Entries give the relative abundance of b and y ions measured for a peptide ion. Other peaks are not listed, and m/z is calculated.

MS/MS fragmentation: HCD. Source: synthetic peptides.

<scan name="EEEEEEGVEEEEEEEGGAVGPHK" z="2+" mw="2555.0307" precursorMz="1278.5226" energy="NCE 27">
<Mz>259.092 381.224 388.135 438.246 517.178 537.314 608.352 646.220 722.394 775.263 832.284 851.437 891.395 931.353 980.480 1020.437 1060.395 1109.522 1189.438 1238.565 1367.607 1496.650 1625.693 1781.782</Mz>
<I>0.37 0.17 0.40 1.00 0.19 0.30 0.13 0.30 0.70 0.28 0.32 0.27 0.10 0.48 0.27 0.12 0.17 0.23 0.11 0.30 0.13 0.38 0.50 0.27</I>
<ion>"b2" "y3" "b3" "y4" "b4" "y5" "y6" "b5" "y8" "b6" "b7" "y9" "y17²⁺" "b8" "y10" "y19²⁺" "b9" "y11" "b10" "y12" "y13" "y14" "y15" "y17"</ion>
</scan>

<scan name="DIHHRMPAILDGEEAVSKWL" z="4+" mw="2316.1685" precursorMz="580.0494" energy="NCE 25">
<Mz>132.102 229.118 316.692 318.181 352.211 366.177 416.732 446.276 479.737 495.914 533.308 536.279 538.928 562.607 592.821 632.377 650.335 651.340 678.846 703.414 729.365 743.367 807.888 832.456 843.407 892.941 936.457 1000.505</Mz>
<I>0.18 0.05 0.17 0.14 0.07 0.03 0.03 0.11 0.03 0.06 0.70 0.16 0.09 0.07 0.15 0.48 0.32 0.06 0.39 0.28 0.15 0.94 1.00 0.07 0.57 0.06 0.04 0.03</I>
<ion>"y1" "b2" "y5²⁺" "y2" "y6²⁺" "b3" "y7²⁺" "y3" "b8²⁺" "b13³⁺" "y4" "b9²⁺" "b14³⁺" "b15³⁺" "b10²⁺" "y5" "b11²⁺" "y17³⁺" "b12²⁺" "y6" "b19³⁺" "b13²⁺" "b14²⁺" "y7" "b15²⁺" "b16²⁺" "b17²⁺" "b18²⁺"</ion>
</scan>

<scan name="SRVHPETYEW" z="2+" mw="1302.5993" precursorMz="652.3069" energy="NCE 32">
<Mz>205.097 244.140 334.140 343.209 353.685 404.209 480.268 485.741 497.203 550.262 577.320 598.251 706.363 807.411 824.346 970.474 1099.517</Mz>
<I>0.26 0.04 0.05 0.04 0.24 0.43 1.00 0.14 0.02 0.27 0.03 0.02 0.26 0.17 0.13 0.23 0.38</I>
<ion>"y1" "b2" "y2" "b3" "b6²⁺" "b7²⁺" "b4" "b8²⁺" "y3" "b9²⁺" "b5" "y4" "b6" "b7" "y6" "b8" "b9"</ion>
</scan>

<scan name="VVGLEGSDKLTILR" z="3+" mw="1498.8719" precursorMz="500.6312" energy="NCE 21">
<Mz>175.119 199.144 251.671 256.166 288.203 308.213 369.250 372.261 401.287 429.774 443.237 473.290 498.292 499.779 501.801 550.303 566.322 615.419 622.864 651.375 700.909 743.514 757.373 858.541 885.468 1002.594 1131.637</Mz>
<I>0.01 0.13 0.01 0.01 0.01 0.01 0.01 0.01 0.01 0.01 0.01 0.01 0.01 0.01 0.03 0.01 0.05 0.01 0.02 1.00 0.13 0.01 0.01 0.01 0.01 0.01 0.01</I>
<ion>"y1" "b2" "y4²⁺" "b3" "y2" "y5²⁺" "b4" "y6²⁺" "y3" "y7²⁺" "b9²⁺" "y8²⁺" "b5" "b10²⁺" "y9²⁺" "b11²⁺" "y10²⁺" "y5" "y11²⁺" "y12²⁺" "y13²⁺" "y6" "b8" "y7" "b9" "y9" "y10"</ion>
</scan>

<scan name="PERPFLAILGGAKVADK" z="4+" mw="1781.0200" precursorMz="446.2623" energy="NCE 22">
<Mz>147.113 192.106 216.626 227.103 262.140 280.674 286.840 314.166 316.192 324.534 333.177 344.703 348.213 370.708 373.214 383.204 385.908 406.227 429.756 432.245 450.935 462.769 467.282 483.957 486.298 507.636 519.311 519.315 521.816 545.979 547.821 562.330 576.332 578.358 611.851 627.325 675.898 688.399 740.409 745.420 811.446 858.504 924.530</Mz>
<I>0.47 0.01 0.03 0.05 0.05 0.08 0.02 0.22 0.04 0.08 0.09 0.11 0.08 0.62 0.42 0.04 0.05 0.84 0.89 0.43 0.03 0.88 0.05 0.05 0.54 0.03 0.50 0.50 0.95 0.25 0.12 1.00 0.12 0.11 0.03 0.21 0.04 0.07 0.14 0.22 0.37 0.06 0.25</I>
<ion>"y1" "b3²⁺" "y4²⁺" "b2" "y2" "y5²⁺" "y9³⁺" "b5²⁺" "y6²⁺" "y10³⁺" "y3" "y7²⁺" "y11³⁺" "b6²⁺" "y8²⁺" "b3" "y12³⁺" "b7²⁺" "y9²⁺" "y4" "b13³⁺" "b8²⁺" "y14³⁺" "b14³⁺" "y10²⁺" "b15³⁺" "b9²⁺" "y15³⁺" "y11²⁺" "b16³⁺" "b10²⁺" "y16³⁺" "b11²⁺" "y12²⁺" "b12²⁺" "b5" "b13²⁺" "y7" "b6" "y8" "b7" "y9" "b8"</ion>
</scan>

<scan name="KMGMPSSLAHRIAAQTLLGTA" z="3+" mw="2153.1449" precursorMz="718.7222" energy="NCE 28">
<Mz>191.103 248.124 260.143 361.208 448.205 520.754 598.805 655.347 690.866 726.384 790.413 840.937 845.473 853.981 897.479 903.443 954.021 982.532 1013.532</Mz>
<I>0.31 0.12 0.02 0.06 0.06 0.02 0.03 0.17 0.10 0.10 0.27 0.70 0.05 0.03 1.00 0.05 0.58 0.38 0.06</I>
<ion>"y2" "y3" "b2" "y4" "b4" "b10²⁺" "b11²⁺" "b12²⁺" "b13²⁺" "b14²⁺" "b15²⁺" "b16²⁺" "y9" "y17²⁺" "b17²⁺" "b9" "b18²⁺" "b19²⁺" "y20²⁺"</ion>
</scan>

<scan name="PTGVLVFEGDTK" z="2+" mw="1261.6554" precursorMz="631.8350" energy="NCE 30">
<Mz>147.113 199.108 248.160 256.129 355.198 420.209 468.282 549.251 567.350 696.320 795.388 908.472 1007.541 1015.509 1064.562 1165.610</Mz>
<I>0.31 0.53 0.49 0.45 0.61 0.21 0.40 0.20 0.12 0.65 0.71 1.00 0.13 0.12 0.90 0.52</I>
<ion>"y1" "b2" "y2" "b3" "b4" "y4" "b5" "y5" "b6" "y6" "y7" "y8" "y9" "b10" "y10" "y11"</ion>
</scan>

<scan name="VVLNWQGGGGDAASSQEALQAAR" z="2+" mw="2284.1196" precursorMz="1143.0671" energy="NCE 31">
<Mz>175.119 199.144 246.156 312.228 317.193 426.271 445.252 558.336 612.350 629.373 740.409 758.416 773.366 797.430 837.396 886.474 930.435 968.495 973.506 987.457 1060.538 1083.522 1131.575 1154.559 1202.612 1225.596 1317.639 1374.661 1431.682 1488.704 1527.719 1545.725 1656.761 1673.784 1859.863</Mz>
<I>0.20 0.40 0.20 0.16 0.35 0.27 0.40 0.24 0.24 0.31 0.08 0.17 0.02 0.03 0.07 0.13 0.06 0.01 0.23 0.01 0.46 0.02 0.29 0.01 0.36 0.02 0.11 0.17 0.23 0.24 0.04 1.00 0.17 0.26 0.05</I>
<ion>"y1" "b2" "y2" "b3" "y3" "b4" "y4" "y5" "b5" "y6" "b6" "y7" "y17²⁺" "b7" "y18²⁺" "y8" "y19²⁺" "b10" "y9" "y20²⁺" "y10" "b11" "y11" "b12" "y12" "b13" "y13" "y14" "y15" "y16" "b16" "y17" "b17" "y18" "y19"</ion>
</scan>

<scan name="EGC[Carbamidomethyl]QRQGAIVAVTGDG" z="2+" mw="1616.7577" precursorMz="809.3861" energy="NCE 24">
<Mz>191.066 349.135 448.204 500.735 519.241 550.269 585.788 618.309 635.322 685.846 771.870 887.379 1000.463 1099.531 1170.568 1269.637</Mz>
<I>0.12 0.59 0.20 0.25 0.27 0.34 1.00 0.12 0.33 0.27 0.09 0.10 0.29 0.52 0.35 0.55</I>
<ion>"y2" "y4" "y5" "b9²⁺" "y6" "b10²⁺" "b11²⁺" "y7" "b12²⁺" "b13²⁺" "b15²⁺" "b8" "b9" "b10" "b11" "b12"</ion>
</scan>

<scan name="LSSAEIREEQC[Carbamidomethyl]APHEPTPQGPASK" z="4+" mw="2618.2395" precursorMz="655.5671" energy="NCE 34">
<Mz>147.113 201.123 234.145 288.155 305.182 342.687 393.211 402.235 441.738 459.256 488.235 574.788 587.315 612.284 623.315 652.301 658.833 673.650 678.318 684.367 711.344 736.346 738.849 754.359 772.362 778.038 785.415 807.048 825.052 836.059 867.399 869.397 882.468 1009.971 1011.511 1015.505 1148.569 1245.622</Mz>
<I>0.18 0.49 0.39 0.02 0.03 0.12 0.01 0.30 0.04 0.51 0.02 0.09 0.04 0.04 0.30 0.02 0.04 0.04 0.02 0.74 0.13 0.04 0.03 0.11 0.02 0.16 0.08 0.69 0.06 0.81 0.03 0.05 1.00 0.08 0.15 0.02 0.08 0.11</I>
<ion>"y1" "b2" "y2" "b3" "y3" "y7²⁺" "y8²⁺" "y4" "y9²⁺" "y5" "b5" "y11²⁺" "y6" "b16³⁺" "y12²⁺" "b11²⁺" "y13²⁺" "y18³⁺" "b18³⁺" "y7" "y19³⁺" "b13²⁺" "y14²⁺" "y20³⁺" "b21³⁺" "y21³⁺" "y8" "y22³⁺" "b23³⁺" "y23³⁺" "y16²⁺" "b15²⁺" "y9" "y18²⁺" "y10" "b9" "y11" "y12"</ion>
</scan>

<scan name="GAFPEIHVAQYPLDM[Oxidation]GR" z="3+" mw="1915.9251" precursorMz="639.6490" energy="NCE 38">
<Mz>129.066 175.119 232.140 276.134 352.673 379.176 494.203 607.287 615.314 651.817 704.340 708.359 752.373 821.406 851.441 867.403 922.478 995.461 1050.537 1066.499 1165.567 1213.600</Mz>
<I>0.19 0.40 0.16 0.10 0.49 0.49 0.37 0.31 0.06 0.09 1.00 0.05 0.11 0.11 0.09 0.18 0.14 0.11 0.08 0.29 0.16 0.07</I>
<ion>"b2" "y1" "y2" "b3" "y6²⁺" "y3" "y4" "y5" "b6" "y11²⁺" "y6" "y12²⁺" "b7" "y14²⁺" "b8" "y7" "b9" "y8" "b10" "y9" "y10" "b11"</ion>
</scan>

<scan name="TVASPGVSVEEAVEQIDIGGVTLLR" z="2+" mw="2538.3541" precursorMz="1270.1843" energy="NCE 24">
<Mz>175.119 201.123 272.160 288.203 359.193 401.287 502.335 513.267 601.403 612.335 658.425 699.367 715.446 798.436 828.530 927.478 943.557 1056.521 1056.641 1091.092 1127.558 1134.608 1170.126 1184.700 1226.626 1313.742 1355.669 1412.811 1483.848 1596.812 1612.891 1711.839 1741.933 1824.923 1841.001 1881.944 1928.033</Mz>
<I>0.04 0.02 0.02 0.03 0.05 0.02 0.07 0.02 0.01 0.09 0.05 0.02 0.22 0.03 0.08 0.03 0.18 0.04 0.08 1.00 0.04 0.26 0.11 0.09 0.05 0.21 0.03 0.11 0.07 0.04 0.07 0.03 0.11 0.05 0.04 0.01 0.14</I>
<ion>"y1" "b2" "b3" "y2" "b4" "y3" "y4" "b6" "y5" "b7" "y6" "b8" "y7" "b9" "y8" "b10" "y9" "b11" "y10" "y21²⁺" "b12" "y22²⁺" "y23²⁺" "y11" "b13" "y12" "b14" "y13" "y14" "b16" "y15" "b17" "y16" "b18" "y17" "b19" "y18"</ion>
</scan>